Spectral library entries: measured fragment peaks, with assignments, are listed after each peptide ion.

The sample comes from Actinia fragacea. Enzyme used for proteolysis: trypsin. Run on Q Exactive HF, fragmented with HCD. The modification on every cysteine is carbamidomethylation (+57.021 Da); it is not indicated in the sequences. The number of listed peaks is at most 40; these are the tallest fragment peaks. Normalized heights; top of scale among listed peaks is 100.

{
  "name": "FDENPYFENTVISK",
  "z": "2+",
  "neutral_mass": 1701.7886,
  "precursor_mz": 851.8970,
  "peakList": {"120.080": [73, "Imm-F"], "129.102": [16, "y1-H2O"], "130.086": [9, "y1-NH3"], "136.075": [27, "Imm-Y"], "147.112": [16, "y1"], "201.122": [15, "internal TV"], "202.081": 8, "216.097": [10, "internal NT"], "217.096": 18, "226.081": [15, "internal EN-H2O"], "233.127": [16, "internal PY-CO"], "234.144": [42, "y2"], "235.107": [30, "a2"], "244.092": [15, "internal EN"], "245.076": [14, "internal DE"], "261.122": [12, "internal PY"], "263.101": [61, "b2"], "347.227": [28, "y3"], "357.176": 12, "359.117": [13, "internal DEN"], "392.143": [31, "b3"], "446.296": [11, "y4"], "461.165": 9, "506.186": [21, "b4"], "537.233": [11, "internal PYFE"], "599.308": [37, "y10++"], "661.384": [18, "y6"], "734.305": 11, "752.322": [11, "internal PYFENT"], "790.427": [36, "y7"], "833.373": 10, "867.448": 11, "937.495": [50, "y8"], "964.472": 8, "1068.566": 8, "1100.557": [25, "y9"], "1180.584": [8, "y10-NH3"], "1197.610": [100, "y10"], "1203.637": 18, "1311.649": [11, "y11"]}
}
Posterior probability: 0.99

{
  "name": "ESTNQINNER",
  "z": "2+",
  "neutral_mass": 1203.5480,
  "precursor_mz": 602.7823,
  "peakList": {"101.071": [8, "Imm-Q"], "102.055": [14, "a1"], "110.072": 38, "129.102": 26, "147.113": 11, "155.093": 12, "171.076": 15, "175.119": [24, "y1"], "189.087": [15, "a2"], "199.072": [17, "b2-H2O"], "216.098": [14, "internal TN"], "217.082": [7, "b2"], "243.109": [9, "internal NQ"], "249.098": 8, "266.125": 19, "282.108": 8, "300.119": [14, "b3-H2O"], "304.162": [13, "y2"], "327.130": 7, "344.156": [7, "internal TNQ"], "351.130": 9, "369.141": 8, "414.161": [9, "b4-H2O"], "418.205": [17, "y3"], "426.702": 8, "515.219": [14, "y4-NH3"], "532.247": [100, "y4"], "538.288": 8, "542.224": [20, "b5-H2O"], "543.216": 7, "570.284": 17, "593.252": 8, "645.331": [83, "y5"], "655.311": 8, "756.362": [18, "y6-NH3"], "773.389": [44, "y6"], "870.405": [9, "y7-NH3"], "874.444": 10, "887.432": [39, "y7"], "988.478": [22, "y8"]}
}
Posterior probability: 0.99